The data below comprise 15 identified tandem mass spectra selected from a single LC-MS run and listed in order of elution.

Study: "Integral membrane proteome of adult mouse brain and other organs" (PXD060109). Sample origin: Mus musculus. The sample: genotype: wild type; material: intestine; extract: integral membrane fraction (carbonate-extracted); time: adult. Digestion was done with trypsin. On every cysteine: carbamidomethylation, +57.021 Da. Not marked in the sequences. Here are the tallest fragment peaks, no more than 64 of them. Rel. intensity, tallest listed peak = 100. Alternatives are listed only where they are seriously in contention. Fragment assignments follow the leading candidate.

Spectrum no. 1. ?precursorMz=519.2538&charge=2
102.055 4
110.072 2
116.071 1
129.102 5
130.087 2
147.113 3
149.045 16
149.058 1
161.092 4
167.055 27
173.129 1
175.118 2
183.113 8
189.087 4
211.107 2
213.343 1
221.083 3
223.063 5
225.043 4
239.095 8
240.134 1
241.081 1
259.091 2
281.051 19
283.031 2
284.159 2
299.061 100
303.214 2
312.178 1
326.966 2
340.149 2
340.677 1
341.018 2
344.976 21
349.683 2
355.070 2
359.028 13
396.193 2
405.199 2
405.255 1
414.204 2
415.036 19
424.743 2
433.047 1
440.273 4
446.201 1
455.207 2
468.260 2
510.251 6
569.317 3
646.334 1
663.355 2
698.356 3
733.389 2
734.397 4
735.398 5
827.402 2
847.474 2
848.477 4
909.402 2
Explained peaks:
m/z 183.113: a2
m/z 510.251: p-18^2
m/z 129.102: y1-18
m/z 440.273: y3
m/z 102.055: imm. E
m/z 569.317: y4
m/z 147.113: y1
m/z 698.356: y5
m/z 211.107: b2
m/z 405.199: y6-18^2
m/z 414.204: y6^2
m/z 340.149: b3
m/z 303.214: y2
m/z 349.683: y5^2
m/z 110.072: imm. H
m/z 827.402: y6
m/z 130.087: y1-17
m/z 340.677: y5-18^2
m/z 446.201: b7^2
ID: [Gln->pyro-Glu]-QVEEEHRK (0.90)
Modified residues: cyclisation to pyroglutamate on the N-terminus; Monoisotopic mass: 1036.4938 Da; Error: -0.7 ppm; Cleavages seen: 6 of 7; Residues the ladder does not order: Q1-V2

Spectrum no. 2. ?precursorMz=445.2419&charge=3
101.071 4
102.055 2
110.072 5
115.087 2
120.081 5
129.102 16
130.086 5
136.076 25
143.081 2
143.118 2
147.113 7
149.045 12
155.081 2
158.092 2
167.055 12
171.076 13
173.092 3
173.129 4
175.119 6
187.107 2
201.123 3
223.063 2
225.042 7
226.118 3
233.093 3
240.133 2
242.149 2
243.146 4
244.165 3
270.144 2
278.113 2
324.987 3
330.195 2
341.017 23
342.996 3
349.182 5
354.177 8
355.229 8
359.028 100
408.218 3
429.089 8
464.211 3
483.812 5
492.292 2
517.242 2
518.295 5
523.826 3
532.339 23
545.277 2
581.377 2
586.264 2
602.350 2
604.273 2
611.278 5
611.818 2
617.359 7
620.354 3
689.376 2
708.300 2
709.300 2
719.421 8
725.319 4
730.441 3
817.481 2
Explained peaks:
m/z 136.076: imm. Y
m/z 129.102: y1-18
m/z 617.359: y5
m/z 147.113: y1
m/z 130.086: y1-17
m/z 243.146: y2-18
m/z 226.118: b3
m/z 102.055: imm. E
m/z 155.081: b2
ID: GPAYGLSAEVKNK (0.90)
Modified residues: none; Monoisotopic mass: 1332.7038 Da; Error: +0.1 ppm; Cleavages seen: 4 of 12; Residues the ladder does not order: G1-P2, Y4-A8, E9-N12

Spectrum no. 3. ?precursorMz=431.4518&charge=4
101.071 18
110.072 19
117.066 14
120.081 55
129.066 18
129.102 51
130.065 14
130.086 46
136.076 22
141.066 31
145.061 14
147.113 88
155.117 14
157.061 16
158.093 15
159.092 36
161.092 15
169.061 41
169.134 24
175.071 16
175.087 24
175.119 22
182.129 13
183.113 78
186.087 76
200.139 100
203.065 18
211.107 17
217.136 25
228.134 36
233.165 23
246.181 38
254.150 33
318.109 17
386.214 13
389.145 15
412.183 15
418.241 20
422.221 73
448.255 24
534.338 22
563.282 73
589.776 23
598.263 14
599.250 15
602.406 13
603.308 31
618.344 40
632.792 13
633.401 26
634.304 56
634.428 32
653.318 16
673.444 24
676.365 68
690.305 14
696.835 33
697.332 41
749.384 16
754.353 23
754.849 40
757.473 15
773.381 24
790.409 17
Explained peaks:
m/z 147.113: y1
m/z 120.081: imm. F
m/z 129.102: y1-18
m/z 130.086: y1-17
m/z 697.332: y11^2 isotope
m/z 754.849: y12^2 isotope
m/z 159.092: imm. W
m/z 696.835: y11^2
m/z 754.353: y12^2
m/z 418.241: y3
m/z 101.071: a2
m/z 129.066: b2
m/z 653.318: y10^2
ID: AGSDSFRPGEWDDRK (0.90)
Modified residues: none; Monoisotopic mass: 1721.7758 Da; Error: +1.4 ppm; Cleavages seen: 6 of 14; Residues the ladder does not order: A1-G2, F6-D12, D13-R14

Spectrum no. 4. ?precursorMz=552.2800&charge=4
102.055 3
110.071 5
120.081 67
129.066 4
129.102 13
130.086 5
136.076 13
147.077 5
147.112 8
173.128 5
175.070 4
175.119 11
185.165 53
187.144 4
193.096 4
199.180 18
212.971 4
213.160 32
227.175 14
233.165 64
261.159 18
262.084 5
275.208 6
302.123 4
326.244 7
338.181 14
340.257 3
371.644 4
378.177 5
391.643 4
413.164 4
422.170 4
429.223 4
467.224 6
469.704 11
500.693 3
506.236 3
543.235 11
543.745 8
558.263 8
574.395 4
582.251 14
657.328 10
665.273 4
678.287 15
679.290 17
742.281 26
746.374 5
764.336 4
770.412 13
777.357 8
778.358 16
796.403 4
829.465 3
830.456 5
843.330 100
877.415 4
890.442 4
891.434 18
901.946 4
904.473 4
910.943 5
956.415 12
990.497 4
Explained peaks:
m/z 185.165: a2
m/z 213.160: b2
m/z 891.434: b9-18
m/z 129.102: y1-18
m/z 136.076: imm. Y
m/z 147.112: y1
m/z 275.208: y2
m/z 130.086: y1-17
m/z 746.374: y13^2
m/z 110.071: imm. H
m/z 574.395: y5
m/z 102.055: imm. E
ID: IVSSNDVGHDEYSTQSLVKK (0.90)
Modified residues: none; Monoisotopic mass: 2205.0913 Da; Error: -0.2 ppm; Cleavages seen: 5 of 19; Residues the ladder does not order: I1-V2, S3-V7, G8-Q15, S16-V18
Looks chimeric with: FLTCDEYR [z=2] - y1 175.119, b2 261.159, y2 338.181, y3 467.224, y4 582.251, y5 742.281, y6 843.330, y7 956.415

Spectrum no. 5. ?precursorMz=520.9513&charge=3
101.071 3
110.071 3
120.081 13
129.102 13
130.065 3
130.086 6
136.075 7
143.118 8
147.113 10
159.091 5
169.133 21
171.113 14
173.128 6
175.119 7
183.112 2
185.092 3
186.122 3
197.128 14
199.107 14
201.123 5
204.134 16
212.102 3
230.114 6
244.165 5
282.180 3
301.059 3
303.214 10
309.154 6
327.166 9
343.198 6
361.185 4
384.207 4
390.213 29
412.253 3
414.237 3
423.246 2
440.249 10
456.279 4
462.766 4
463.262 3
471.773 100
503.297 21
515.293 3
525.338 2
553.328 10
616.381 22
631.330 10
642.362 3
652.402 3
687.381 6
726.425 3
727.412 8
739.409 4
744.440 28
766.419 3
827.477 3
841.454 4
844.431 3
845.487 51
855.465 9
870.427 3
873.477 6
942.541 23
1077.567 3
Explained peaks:
m/z 120.081: imm. F
m/z 303.214: y2
m/z 631.330: y12^2
m/z 855.465: y8-18
m/z 175.119: y1
m/z 687.381: y6
m/z 173.128: a2
m/z 873.477: y8
m/z 201.123: b2
m/z 282.180: b3-18
m/z 1077.567: y10
m/z 515.293: y4
m/z 183.112: b2-18
ID: LSVPSGFSVTAPDKR (0.90)
Modified residues: none; Monoisotopic mass: 1559.8308 Da; Error: +0.8 ppm; Cleavages seen: 8 of 14; Residues the ladder does not order: L1-S2, P4-S5, G6-F7, S8-V9, T10-A11, P12-D13
Looks chimeric with: VPTQIIWGK [z=2] - y1 147.113, b2 197.128, y2 204.134, y3 390.213, y4 503.297, y5 616.381, b6 652.402, y6 744.440, y7 845.487, y8 942.541

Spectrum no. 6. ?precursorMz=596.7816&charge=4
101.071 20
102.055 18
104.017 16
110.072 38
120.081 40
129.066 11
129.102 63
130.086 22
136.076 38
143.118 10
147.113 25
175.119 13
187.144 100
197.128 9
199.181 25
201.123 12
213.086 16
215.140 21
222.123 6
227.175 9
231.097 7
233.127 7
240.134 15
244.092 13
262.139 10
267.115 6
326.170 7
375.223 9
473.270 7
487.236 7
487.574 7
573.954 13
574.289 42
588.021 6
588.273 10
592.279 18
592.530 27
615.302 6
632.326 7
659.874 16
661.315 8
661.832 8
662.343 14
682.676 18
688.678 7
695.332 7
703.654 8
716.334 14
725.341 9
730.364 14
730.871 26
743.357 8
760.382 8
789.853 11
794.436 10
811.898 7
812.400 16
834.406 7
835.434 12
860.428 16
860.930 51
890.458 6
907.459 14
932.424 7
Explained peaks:
m/z 129.102: y1-18
m/z 120.081: imm. F
m/z 136.076: imm. Y
m/z 110.072: imm. H
m/z 592.530: p-17^4
m/z 147.113: y1
m/z 130.086: y1-17
m/z 101.071: imm. Q
m/z 592.279: p-18^4
m/z 102.055: a1
m/z 240.134: b2-18
m/z 907.459: y7
m/z 716.334: y11-18^2
m/z 789.853: y12^2
m/z 262.139: y2
m/z 725.341: y11^2
m/z 375.223: y3
m/z 743.357: y6-17
m/z 661.315: b5-17
m/z 760.382: y6
m/z 632.326: y5
m/z 932.424: b14-17^2
m/z 487.236: y4-17
m/z 615.302: y5-17
ID: EKEKYQEEFEHFQQELDK (0.90)
Modified residues: none; Monoisotopic mass: 2383.0968 Da; Error: +0.2 ppm; Cleavages seen: 8 of 17; Residues the ladder does not order: E1-Q6, E8-H11, Q14-E15

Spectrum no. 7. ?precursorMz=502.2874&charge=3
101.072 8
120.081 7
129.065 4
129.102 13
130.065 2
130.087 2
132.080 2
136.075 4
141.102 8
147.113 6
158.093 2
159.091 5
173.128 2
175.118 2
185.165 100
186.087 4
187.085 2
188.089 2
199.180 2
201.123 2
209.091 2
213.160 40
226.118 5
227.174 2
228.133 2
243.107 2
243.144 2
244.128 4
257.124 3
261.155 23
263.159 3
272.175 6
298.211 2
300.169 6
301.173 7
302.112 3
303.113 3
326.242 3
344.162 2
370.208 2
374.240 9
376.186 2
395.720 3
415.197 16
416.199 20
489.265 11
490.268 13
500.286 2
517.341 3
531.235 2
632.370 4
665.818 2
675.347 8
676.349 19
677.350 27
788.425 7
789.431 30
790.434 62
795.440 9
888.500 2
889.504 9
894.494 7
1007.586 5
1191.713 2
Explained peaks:
m/z 129.102: y1-18
m/z 795.440: y6
m/z 101.072: a2
m/z 894.494: y7
m/z 147.113: y1
m/z 1007.586: y8
m/z 632.370: y5
m/z 136.075: imm. Y
m/z 129.065: b2
m/z 517.341: y4
m/z 1191.713: y10
m/z 243.107: b3
m/z 130.087: y1-17
ID: GANAALLVYDITRK (0.90)
Modified residues: none; Monoisotopic mass: 1503.8409 Da; Error: -0.4 ppm; Cleavages seen: 9 of 13; Residues the ladder does not order: G1-A2, A5-L6, I11-R13
Looks chimeric with: LVLWDINK [z=2] - b2 213.160, y2 261.155, b3 326.242, y3 374.240, y4 489.265, y5 675.347, y6 788.425

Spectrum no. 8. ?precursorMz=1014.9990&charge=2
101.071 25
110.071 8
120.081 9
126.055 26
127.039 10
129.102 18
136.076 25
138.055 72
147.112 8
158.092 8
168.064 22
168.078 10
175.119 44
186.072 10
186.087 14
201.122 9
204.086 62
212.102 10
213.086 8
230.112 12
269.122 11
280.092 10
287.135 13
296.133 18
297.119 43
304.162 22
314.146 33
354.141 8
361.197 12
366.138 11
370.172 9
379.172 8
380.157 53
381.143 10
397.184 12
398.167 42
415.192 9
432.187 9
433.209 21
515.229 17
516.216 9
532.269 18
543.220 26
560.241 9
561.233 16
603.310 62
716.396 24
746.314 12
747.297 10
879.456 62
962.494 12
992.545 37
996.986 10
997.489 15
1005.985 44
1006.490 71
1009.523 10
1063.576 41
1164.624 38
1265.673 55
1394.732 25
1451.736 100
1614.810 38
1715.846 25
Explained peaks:
m/z 1451.736: y13
m/z 1006.490: p-17^2
m/z 879.456: y7
m/z 603.310: y5
m/z 1265.673: y11
m/z 1005.985: p-18^2
m/z 175.119: y1
m/z 297.119: b3-17
m/z 398.167: b4-17
m/z 1063.576: y9
m/z 1614.810: y14
m/z 1164.624: y10
m/z 992.545: y8
m/z 314.146: b3
m/z 1715.846: y15
m/z 101.071: a1
m/z 136.076: imm. Y
m/z 716.396: y6
m/z 304.162: y2
m/z 433.209: y3
m/z 296.133: b3-18
m/z 532.269: y4
m/z 561.233: b5-17
m/z 186.087: b2
m/z 287.135: y2-17
m/z 397.184: b4-18
m/z 746.314: b7-18
m/z 230.112: int QT
m/z 168.078: b2-18
m/z 747.297: b7-17
m/z 212.102: int QT-18
m/z 415.192: b4
m/z 560.241: b5-18
m/z 158.092: a2
ID: QGQTYGETTAIYIAVEER (0.99)
Modified residues: none; Monoisotopic mass: 2027.9800 Da; Error: +1.7 ppm; Cleavages seen: 15 of 17; Residues the ladder does not order: Q1-G2, G6-E7

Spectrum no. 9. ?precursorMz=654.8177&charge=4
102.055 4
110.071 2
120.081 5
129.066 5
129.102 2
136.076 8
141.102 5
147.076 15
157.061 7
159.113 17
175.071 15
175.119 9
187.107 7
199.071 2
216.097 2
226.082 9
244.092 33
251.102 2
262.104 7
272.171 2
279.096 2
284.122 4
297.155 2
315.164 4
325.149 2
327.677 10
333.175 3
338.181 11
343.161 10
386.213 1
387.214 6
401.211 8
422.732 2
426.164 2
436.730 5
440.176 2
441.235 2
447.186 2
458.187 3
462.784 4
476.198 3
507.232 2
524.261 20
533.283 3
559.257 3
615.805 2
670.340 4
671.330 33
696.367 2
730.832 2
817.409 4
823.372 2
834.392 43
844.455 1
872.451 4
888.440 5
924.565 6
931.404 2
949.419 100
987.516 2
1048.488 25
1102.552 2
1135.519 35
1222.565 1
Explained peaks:
m/z 327.677: b5^2
m/z 175.119: y1
m/z 401.211: b6^2
m/z 120.081: imm. F
m/z 436.730: b7^2
m/z 888.440: y7
m/z 872.451: b7
m/z 817.409: y6
m/z 670.340: y5
m/z 533.283: y4
m/z 441.235: b3
m/z 823.372: y15^2
m/z 272.171: y2
m/z 987.516: y8
m/z 1102.552: y9
m/z 110.071: imm. H
m/z 730.832: y13^2
m/z 615.805: y11^2
m/z 844.455: a7
m/z 386.213: y3
ID: RFHVNFAVGQDDGADVAFHFNPR (0.90)
Modified residues: none; Monoisotopic mass: 2615.2418 Da; Error: -0.0 ppm; Cleavages seen: 16 of 22; Residues the ladder does not order: R1-H3, V4-N5, G9-Q10, G13-A14
Looks chimeric with: SSSVDYFWYR [z=2] - b2 175.071, b3 262.104, y2 338.181, b5 476.198, y3 524.261, y4 671.330, y5 834.392, y6 949.419, y7 1048.488, y8 1135.519

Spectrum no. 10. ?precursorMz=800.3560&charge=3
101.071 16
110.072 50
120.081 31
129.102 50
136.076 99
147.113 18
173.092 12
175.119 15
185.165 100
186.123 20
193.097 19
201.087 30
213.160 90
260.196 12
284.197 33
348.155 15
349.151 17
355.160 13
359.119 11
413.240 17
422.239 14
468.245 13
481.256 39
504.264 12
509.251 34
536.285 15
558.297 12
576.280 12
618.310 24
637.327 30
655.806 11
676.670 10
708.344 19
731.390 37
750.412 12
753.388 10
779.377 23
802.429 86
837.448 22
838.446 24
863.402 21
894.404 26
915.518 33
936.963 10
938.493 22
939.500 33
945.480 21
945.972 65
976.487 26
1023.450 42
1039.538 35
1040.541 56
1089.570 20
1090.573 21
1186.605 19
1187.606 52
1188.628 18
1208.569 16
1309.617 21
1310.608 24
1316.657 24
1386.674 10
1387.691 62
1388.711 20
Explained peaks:
m/z 136.076: imm. Y
m/z 802.429: y7
m/z 129.102: y1-18
m/z 731.390: y6
m/z 915.518: y8
m/z 618.310: y5
m/z 193.097: a2
m/z 147.113: y1
m/z 349.151: b3
m/z 101.071: imm. Q
m/z 260.196: y2
m/z 504.264: y4
ID: GYQQYAYDGCDYIALNEDLK (0.90)
Modified residues: only the fixed ones; Monoisotopic mass: 2398.0423 Da; Error: +1.6 ppm; Cleavages seen: 8 of 19; Residues the ladder does not order: G1-Q3, Q4-Y12, E17-D18

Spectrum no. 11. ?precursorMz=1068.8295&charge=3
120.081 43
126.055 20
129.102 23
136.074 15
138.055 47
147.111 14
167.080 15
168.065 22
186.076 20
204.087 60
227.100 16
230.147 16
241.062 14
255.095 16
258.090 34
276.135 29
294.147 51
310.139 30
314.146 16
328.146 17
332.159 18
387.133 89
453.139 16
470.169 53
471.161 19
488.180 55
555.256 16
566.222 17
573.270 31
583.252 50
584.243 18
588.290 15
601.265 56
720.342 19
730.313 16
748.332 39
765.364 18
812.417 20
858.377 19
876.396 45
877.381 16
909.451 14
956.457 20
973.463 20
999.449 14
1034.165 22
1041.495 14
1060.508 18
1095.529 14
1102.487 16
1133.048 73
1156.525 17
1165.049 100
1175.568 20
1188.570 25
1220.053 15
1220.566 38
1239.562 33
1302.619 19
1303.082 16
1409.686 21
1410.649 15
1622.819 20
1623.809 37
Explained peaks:
m/z 1165.049: y21^2
m/z 387.133: b3
m/z 1133.048: y21-64^2
m/z 601.265: b5
m/z 488.180: b4
m/z 470.169: b4-18
m/z 294.147: y2
m/z 583.252: b5-18
m/z 876.396: b7
m/z 120.081: imm. F
m/z 748.332: b6
m/z 1220.566: y22-17^2
m/z 258.090: b2
m/z 1239.562: y10
m/z 573.270: a5
m/z 276.135: y2-18
m/z 129.102: y1-18
m/z 1409.686: y12
m/z 1175.568: y10-64
m/z 956.457: y8-17
m/z 973.463: b8
m/z 858.377: b7-18
m/z 720.342: a6
m/z 1302.619: y23^2
m/z 332.159: int PSF
m/z 1156.525: y21-17^2
m/z 227.100: int PE
m/z 1102.487: y9
m/z 230.147: y2-64
m/z 730.313: b6-18
m/z 136.074: imm. Y
m/z 1220.053: y22-18^2
m/z 147.111: y1
ID: CPETLFQPSFIGMESAGIHETTYNSIM[Oxidation]K (0.90)
Modified residues: oxidation on M27; Monoisotopic mass: 3203.4614 Da; Error: +1.7 ppm; Cleavages seen: 12 of 27; Residues the ladder does not order: C1-P2, S9-A16, G17-I18, E20-I26

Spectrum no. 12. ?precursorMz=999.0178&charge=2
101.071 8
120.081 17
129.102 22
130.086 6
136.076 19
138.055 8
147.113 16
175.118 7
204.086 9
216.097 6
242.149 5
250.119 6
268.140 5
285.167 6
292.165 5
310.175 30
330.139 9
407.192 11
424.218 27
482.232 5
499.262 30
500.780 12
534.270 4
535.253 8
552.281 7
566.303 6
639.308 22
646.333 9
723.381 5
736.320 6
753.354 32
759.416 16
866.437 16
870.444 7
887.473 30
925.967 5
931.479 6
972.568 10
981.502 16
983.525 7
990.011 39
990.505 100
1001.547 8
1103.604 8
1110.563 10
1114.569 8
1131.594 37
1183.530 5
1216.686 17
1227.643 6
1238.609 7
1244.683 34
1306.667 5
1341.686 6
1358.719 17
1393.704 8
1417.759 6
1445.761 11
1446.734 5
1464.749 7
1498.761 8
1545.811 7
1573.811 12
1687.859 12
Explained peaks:
m/z 990.505: p-17^2
m/z 990.011: p-18^2
m/z 1131.594: b9
m/z 1244.683: b10
m/z 753.354: y6
m/z 499.262: b4
m/z 887.473: b7
m/z 310.175: y2
m/z 424.218: y3
m/z 639.308: y5
m/z 129.102: y1-18
m/z 136.076: imm. Y
m/z 120.081: imm. F
m/z 1358.719: b11
m/z 1216.686: a10
m/z 147.113: y1
m/z 759.416: b6
m/z 866.437: y7
m/z 1573.811: b13
m/z 500.780: b8^2
m/z 1687.859: b14
m/z 1445.761: b12
m/z 407.192: y3-17
m/z 1110.563: y9
m/z 646.333: b5
m/z 330.139: int NSQ
m/z 535.253: y4-17
m/z 1114.569: b9-17
m/z 1103.604: a9
m/z 1498.761: y12
m/z 101.071: a1
m/z 983.525: b8-17
m/z 870.444: b7-17
m/z 1545.811: a13
m/z 1238.609: y10
m/z 552.281: y4
m/z 1341.686: b11-17
m/z 1417.759: a12
m/z 566.303: b9^2
m/z 130.086: y1-17
m/z 1227.643: b10-17
m/z 216.097: int SQ
m/z 285.167: b2
m/z 736.320: y6-17
m/z 268.140: b2-17
m/z 925.967: b15^2
m/z 482.232: b4-17
m/z 242.149: int LQ
m/z 292.165: y2-18
m/z 723.381: b12^2
m/z 534.270: y4-18
ID: QRVDFLQLMINSQNYK (0.99)
Modified residues: none; Monoisotopic mass: 1996.0200 Da; Error: +0.5 ppm; Cleavages seen: 13 of 15; Residues the ladder does not order: Q1-R2, V3-D4

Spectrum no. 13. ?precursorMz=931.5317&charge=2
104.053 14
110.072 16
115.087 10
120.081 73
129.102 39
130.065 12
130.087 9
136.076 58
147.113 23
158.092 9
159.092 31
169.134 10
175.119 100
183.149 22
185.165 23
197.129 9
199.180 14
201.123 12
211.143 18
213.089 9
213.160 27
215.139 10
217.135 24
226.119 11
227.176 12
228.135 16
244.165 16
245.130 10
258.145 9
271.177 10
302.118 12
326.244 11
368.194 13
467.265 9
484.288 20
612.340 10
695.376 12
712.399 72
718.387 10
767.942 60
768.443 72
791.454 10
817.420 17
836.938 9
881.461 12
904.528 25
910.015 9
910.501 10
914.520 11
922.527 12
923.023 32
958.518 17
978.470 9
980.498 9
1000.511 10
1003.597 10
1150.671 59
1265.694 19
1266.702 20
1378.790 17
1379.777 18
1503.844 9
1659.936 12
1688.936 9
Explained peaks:
m/z 175.119: y1
m/z 120.081: imm. F
m/z 768.443: y13^2 isotope
m/z 712.399: b6
m/z 767.942: y13^2
m/z 1150.671: y10
m/z 923.023: p-17^2
m/z 213.160: b2
m/z 904.528: y8
m/z 217.135: int LM-28
m/z 185.165: a2
m/z 484.288: b4
m/z 1266.702: y11 isotope
m/z 1265.694: y11
m/z 1378.790: y12
m/z 104.053: imm. M
m/z 201.123: int SL
m/z 695.376: b6-17
m/z 922.527: p-18^2
m/z 271.177: y2-17
m/z 1003.597: y9
m/z 245.130: int LM
m/z 215.139: int LT
m/z 791.454: y7
m/z 197.129: int LT-18
m/z 158.092: y1-17
m/z 467.265: b4-17
ID: VLDRLDFVLTSLMALR (0.99)
Modified residues: none; Monoisotopic mass: 1861.0495 Da; Error: -0.4 ppm; Cleavages seen: 9 of 15; Residues the ladder does not order: V1-L2, T10-L15

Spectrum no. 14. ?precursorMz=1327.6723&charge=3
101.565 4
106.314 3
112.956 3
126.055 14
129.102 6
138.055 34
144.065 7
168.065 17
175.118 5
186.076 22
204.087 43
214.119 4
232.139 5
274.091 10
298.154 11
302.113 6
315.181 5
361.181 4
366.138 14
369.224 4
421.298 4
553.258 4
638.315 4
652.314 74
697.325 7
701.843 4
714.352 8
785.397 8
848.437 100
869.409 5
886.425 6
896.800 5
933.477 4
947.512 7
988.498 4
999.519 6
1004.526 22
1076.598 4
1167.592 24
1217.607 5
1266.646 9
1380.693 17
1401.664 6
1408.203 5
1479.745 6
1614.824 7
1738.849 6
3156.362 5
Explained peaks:
m/z 848.437: y8
m/z 652.314: y6
m/z 1167.592: y11
m/z 1004.526: y10
m/z 1380.693: y13
m/z 298.154: b2-17
m/z 1266.646: y12
m/z 714.352: b6
m/z 785.397: b7
m/z 947.512: y9
m/z 697.325: b6-17
m/z 1401.664: b13
m/z 999.519: b19^2
m/z 1479.745: y14
m/z 886.425: b8
m/z 315.181: b2
m/z 175.118: y1
m/z 232.139: y2
m/z 869.409: b8-17
m/z 361.181: y3
m/z 214.119: int NV
m/z 933.477: b18-17^2
ID: WKGENVATTEVADIVGLVDFVEEVNVYGVPVPGHEGR (0.90)
Modified residues: none; Monoisotopic mass: 3979.9956 Da; Error: -0.1 ppm; Cleavages seen: 17 of 36; Residues the ladder does not order: W1-K2, G3-V6, T9-D13, I14-D19, F20-E23, P30-V31, P32-H34

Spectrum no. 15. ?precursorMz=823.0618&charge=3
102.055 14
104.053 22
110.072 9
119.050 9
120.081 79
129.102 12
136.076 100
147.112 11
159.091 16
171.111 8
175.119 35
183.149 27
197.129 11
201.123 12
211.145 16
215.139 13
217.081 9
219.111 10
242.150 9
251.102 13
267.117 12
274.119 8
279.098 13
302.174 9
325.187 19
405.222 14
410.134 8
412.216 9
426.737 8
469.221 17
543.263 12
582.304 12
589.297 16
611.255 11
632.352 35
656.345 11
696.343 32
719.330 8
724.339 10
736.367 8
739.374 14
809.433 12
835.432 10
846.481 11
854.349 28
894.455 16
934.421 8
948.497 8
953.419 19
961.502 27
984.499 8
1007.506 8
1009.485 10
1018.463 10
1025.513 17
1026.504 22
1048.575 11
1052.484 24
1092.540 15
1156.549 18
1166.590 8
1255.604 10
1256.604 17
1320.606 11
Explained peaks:
m/z 136.076: imm. Y
m/z 120.081: imm. F
m/z 175.119: y1
m/z 632.352: y5-64
m/z 696.343: y5
m/z 104.053: imm. M
m/z 325.187: int PIN
m/z 1156.549: y9
m/z 469.221: y3
m/z 1025.513: y8
m/z 405.222: y6^2
m/z 279.098: b2
m/z 251.102: a2
m/z 543.263: int PINSM
m/z 809.433: y6
m/z 582.304: y4
m/z 656.345: int PINSML
m/z 846.481: y7-64
m/z 1018.463: b9-17
m/z 412.216: int PINS
m/z 934.421: b8
m/z 410.134: int YMD
m/z 1007.506: y8-18
ID: YDPINSMLTIYMDTLNIFM[Oxidation]R (0.90)
Modified residues: oxidation on M19; Monoisotopic mass: 2466.1633 Da; Error: +0.1 ppm; Cleavages seen: 9 of 19; Residues the ladder does not order: Y1-D2, P3-L8, T9-Y11, D13-T14, F18-M19